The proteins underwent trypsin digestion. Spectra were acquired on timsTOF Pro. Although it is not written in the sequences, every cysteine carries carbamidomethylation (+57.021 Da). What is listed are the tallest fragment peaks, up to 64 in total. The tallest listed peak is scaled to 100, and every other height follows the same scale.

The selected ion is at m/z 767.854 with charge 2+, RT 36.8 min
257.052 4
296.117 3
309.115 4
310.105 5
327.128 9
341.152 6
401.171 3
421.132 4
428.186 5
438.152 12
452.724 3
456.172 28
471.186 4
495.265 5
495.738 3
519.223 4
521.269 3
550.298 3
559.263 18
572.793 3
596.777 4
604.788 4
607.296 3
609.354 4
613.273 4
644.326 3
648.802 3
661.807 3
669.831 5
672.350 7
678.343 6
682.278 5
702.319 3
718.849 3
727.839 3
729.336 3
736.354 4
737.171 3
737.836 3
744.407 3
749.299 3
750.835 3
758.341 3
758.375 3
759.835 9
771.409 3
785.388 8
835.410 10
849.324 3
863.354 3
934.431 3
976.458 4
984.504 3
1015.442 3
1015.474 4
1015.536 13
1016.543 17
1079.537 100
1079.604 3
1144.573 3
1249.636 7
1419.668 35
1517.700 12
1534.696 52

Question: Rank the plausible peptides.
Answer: DPNEPFYIGHAM(+15.99)K
Confidence: 0.99
Not ruled out: n/a

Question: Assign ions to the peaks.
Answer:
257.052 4 ?
296.117 3 ?
309.115 4 b3-H2O
310.105 5 b3-NH3
327.128 9 b3
341.152 6 ?
401.171 3 ?
421.132 4 ?
428.186 5 ?
438.152 12 ?
452.724 3 ?
456.172 28 b4
471.186 4 ?
495.265 5 y5-CH4SO
495.738 3 ?
519.223 4 ?
521.269 3 ?
550.298 3 ?
559.263 18 y5
572.793 3 y10-CH4SO^2
596.777 4 ?
604.788 4 y10^2
607.296 3 ?
609.354 4 ?
613.273 4 ?
644.326 3 ?
648.802 3 ?
661.807 3 y11^2
669.831 5 ?
672.350 7 y6
678.343 6 ?
682.278 5 b6-H2O
702.319 3 ?
718.849 3 ?
727.839 3 ?
729.336 3 ?
736.354 4 ?
737.171 3 ?
737.836 3 ?
744.407 3 ?
749.299 3 ?
750.835 3 ?
758.341 3 ?
758.375 3 ?
759.835 9 ?
771.409 3 y7-CH4SO
785.388 8 ?
835.410 10 y7
849.324 3 ?
863.354 3 b7
934.431 3 ?
976.458 4 ?
984.504 3 ?
1015.442 3 b9-H2O
1015.474 4 ?
1015.536 13 y9-CH4SO
1016.543 17 y9-CH4SO+i
1079.537 100 y9
1079.604 3 ?
1144.573 3 y10-CH4SO
1249.636 7 ?
1419.668 35 y12
1517.700 12 ?
1534.696 52 precursor

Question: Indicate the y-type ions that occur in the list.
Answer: y5, y6, y7, y9, y10, y11 and y12.

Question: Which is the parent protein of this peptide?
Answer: C1GALT1-specific chaperone 1 (GSONMT00035420001, A0A060XA83, Oncorhynchus mykiss), residues 161 to 173 (other genes whose proteins hold it: 3).

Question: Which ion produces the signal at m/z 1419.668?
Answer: m/z 1419.668: y12, the last 12 residues (PNEPFYIGHAMK), charge 1+.

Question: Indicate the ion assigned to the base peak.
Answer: m/z 1079.537 is y9: the last 9 residues (PFYIGHAMK), charge 1+.